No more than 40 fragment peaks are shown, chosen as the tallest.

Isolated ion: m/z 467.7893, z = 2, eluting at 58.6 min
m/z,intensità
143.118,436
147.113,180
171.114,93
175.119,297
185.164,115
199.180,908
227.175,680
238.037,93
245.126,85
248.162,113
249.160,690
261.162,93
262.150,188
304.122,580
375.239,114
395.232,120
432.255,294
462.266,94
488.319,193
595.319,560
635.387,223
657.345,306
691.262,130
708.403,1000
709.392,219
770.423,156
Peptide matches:
#1 LLLYGLSR | 99%
Modifications: none | Elemental formula: C44H75N11O11 | Matched intensity: 58% | Backbone bonds with an ion: 6 of 7 | Measured neutral mass: 933.564 Da | Residues the ladder does not order: none
Fragment annotation: 143.118 -> internal GL-CO, 171.114 -> internal GL, 175.119 -> y1, 199.180 -> a2, 227.175 -> b2, 245.126 -> y2-NH3, 262.150 -> y2, 375.239 -> y3, 432.255 -> y4, 595.319 -> y5, 708.403 -> y6

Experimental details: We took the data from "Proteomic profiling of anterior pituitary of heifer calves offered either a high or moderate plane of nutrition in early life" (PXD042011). Derived from Bos taurus. The study asks how an enhanced plane of nutrition in early life affects the anterior pituitary proteome of heifer calves. Calves were fed a high or moderate plane of nutrition from 3 to 21 weeks of age. Anterior pituitary tissue was then harvested for label-free proteomics. Frozen pituitary tissue was bead-homogenised and the protein extracted, then digested with the PreOmics iST kit. Label-free LC-MS/MS used an M-Class UPLC coupled to a Q Exactive HF-X in random order. Proteins were quantified with MaxQuant. Recorded for this sample: material: anterior pituitary; time: 21 weeks of age. Digestion was done with trypsin. Fragment ions were generated by HCD.